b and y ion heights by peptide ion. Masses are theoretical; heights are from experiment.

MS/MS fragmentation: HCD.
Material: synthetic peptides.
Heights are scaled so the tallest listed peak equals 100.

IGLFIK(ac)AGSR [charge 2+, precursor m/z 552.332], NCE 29
171.113; 9 (b2)
175.119; 6 (y1)
284.197; 31 (b3)
319.172; 10 (y3)
390.210; 24 (y4)
410.737; 25 (y7²⁺)
431.265; 34 (b4)
467.279; 22 (y8²⁺)
560.315; 100 (y5)
673.399; 60 (y6)
820.468; 48 (y7)
933.552; 10 (y8)
990.573; 29 (y9)

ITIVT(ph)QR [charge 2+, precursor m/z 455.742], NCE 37
175.119; 100 (y1)
215.139; 100 (b2)
303.178; 94 (y2)
484.192; 9 (y3)
583.260; 18 (y4)
696.344; 18 (y5)
797.392; 14 (y6)

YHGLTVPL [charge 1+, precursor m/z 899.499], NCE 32
229.155; 27 (y2)
301.130; 100 (b2)
328.223; 2 (y3)
358.151; 77 (b3)
471.235; 37 (b4)
572.283; 49 (b5)
671.351; 99 (b6)
736.435; 2 (y7)
768.404; 1 (b7)

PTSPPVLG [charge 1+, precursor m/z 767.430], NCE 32
286.140; 1 (b3)
383.193; 3 (b4)
385.245; 11 (y4)
480.245; 2 (b5)
482.297; 100 (y5)
569.329; 6 (y6)
579.314; 10 (b6)
692.398; 9 (b7)

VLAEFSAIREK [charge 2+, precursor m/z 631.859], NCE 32
147.113; 5 (y1)
213.160; 66 (b2)
276.155; 2 (y2)
284.197; 24 (b3)
413.239; 11 (b4)
425.743; 11 (y7²⁺)
432.257; 10 (y3)
490.264; 10 (y8²⁺)
525.783; 37 (y9²⁺)
545.341; 11 (y4)
560.308; 2 (b5)
582.325; 27 (y10²⁺)
616.378; 18 (y5)
703.410; 52 (y6)
850.478; 60 (y7)
979.521; 40 (y8)
987.562; 2 (b9)
1050.558; 100 (y9)
1116.605; 1 (b10)
1163.642; 7 (y10)

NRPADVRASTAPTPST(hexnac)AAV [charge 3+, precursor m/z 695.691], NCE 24
118.086; 12 (y1)
189.123; 40 (y2)
260.160; 4 (y3)
554.268; 36 (b5)
570.299; 18 (b11²⁺)
669.350; 63 (b13²⁺)
748.372; 4 (y6)
761.392; 4 (b15²⁺)
913.456; 33 (b16²⁺)
948.974; 100 (b17²⁺)
984.493; 53 (b18²⁺)

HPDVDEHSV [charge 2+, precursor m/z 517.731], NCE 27
118.086; 1 (y1)
205.118; 26 (y2)
235.119; 47 (b2)
342.177; 14 (y3)
347.146; 3 (b6²⁺)
350.146; 4 (b3)
415.675; 85 (b7²⁺)
449.201; 92 (y8²⁺)
459.191; 88 (b8²⁺)
471.220; 26 (y4)
564.241; 29 (b5)
586.247; 5 (y5)
685.315; 10 (y6)
693.284; 57 (b6)
800.342; 33 (y7)
830.343; 18 (b7)
897.395; 100 (y8)

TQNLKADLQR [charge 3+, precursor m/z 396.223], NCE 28
175.119; 14 (y1)
208.634; 1 (y3²⁺)
230.114; 34 (b2)
301.666; 1 (y5²⁺)
303.178; 20 (y2)
344.156; 8 (b3)
365.714; 41 (y6²⁺)
416.262; 49 (y3)
422.256; 22 (y7²⁺)
457.241; 3 (b4)
479.277; 96 (y8²⁺)
531.289; 45 (y4)
543.307; 28 (y9²⁺)
602.326; 100 (y5)
730.421; 45 (y6)
843.505; 7 (y7)

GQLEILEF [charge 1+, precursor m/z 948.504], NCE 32
186.087; 96 (b2)
295.129; 8 (y2)
299.171; 100 (b3)
408.213; 6 (y3)
428.214; 94 (b4)
541.298; 50 (b5)
654.382; 12 (b6)

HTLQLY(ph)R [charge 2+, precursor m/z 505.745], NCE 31
175.119; 14 (y1)
239.114; 56 (b2)
352.198; 3 (b3)
418.149; 8 (y2)
480.257; 4 (b4)
531.233; 18 (y3)
593.341; 3 (b5)
659.291; 12 (y4)
772.375; 100 (y5)
836.370; 2 (b6)
873.423; 90 (y6)

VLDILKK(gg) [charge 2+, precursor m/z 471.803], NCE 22
213.160; 40 (b2)
261.156; 4 (y1)
328.187; 14 (b3)
365.727; 1 (y5²⁺)
389.251; 7 (y2)
422.269; 7 (y6²⁺)
441.271; 4 (b4)
502.335; 17 (y3)
554.355; 2 (b5)
615.419; 12 (y4)
730.446; 100 (y5)
843.530; 12 (y6)